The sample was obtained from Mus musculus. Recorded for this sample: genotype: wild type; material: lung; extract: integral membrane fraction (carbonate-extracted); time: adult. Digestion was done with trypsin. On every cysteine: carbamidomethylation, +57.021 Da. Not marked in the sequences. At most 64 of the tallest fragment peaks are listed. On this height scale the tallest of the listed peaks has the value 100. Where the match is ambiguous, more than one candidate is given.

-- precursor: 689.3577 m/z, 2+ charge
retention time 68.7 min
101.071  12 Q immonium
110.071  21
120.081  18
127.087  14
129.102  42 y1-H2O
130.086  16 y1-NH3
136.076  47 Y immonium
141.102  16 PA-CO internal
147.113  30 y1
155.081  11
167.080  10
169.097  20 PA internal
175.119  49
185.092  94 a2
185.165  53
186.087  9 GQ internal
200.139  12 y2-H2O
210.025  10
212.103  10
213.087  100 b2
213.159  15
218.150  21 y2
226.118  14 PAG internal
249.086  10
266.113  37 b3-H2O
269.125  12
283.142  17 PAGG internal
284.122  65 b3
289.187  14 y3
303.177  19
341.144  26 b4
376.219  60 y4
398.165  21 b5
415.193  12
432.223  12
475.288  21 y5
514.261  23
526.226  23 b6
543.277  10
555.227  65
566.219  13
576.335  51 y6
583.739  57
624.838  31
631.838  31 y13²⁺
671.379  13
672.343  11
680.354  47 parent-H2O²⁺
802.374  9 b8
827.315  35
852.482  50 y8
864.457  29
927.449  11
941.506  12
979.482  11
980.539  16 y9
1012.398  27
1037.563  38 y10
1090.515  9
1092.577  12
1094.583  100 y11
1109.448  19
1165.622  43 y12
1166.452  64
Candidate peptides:
1. DPAGGQYLTVSAAK - 0.90
Modifications: none
Molecular formula: C60H96N16O21
Matched intensity: 60%
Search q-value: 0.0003
Protein match: Nephronectin (Npnt, Q91V88)
Location: 446-459
Species: Mus musculus
Neutral mass: 1376.701 Da
Order taken from the database: Y7-L8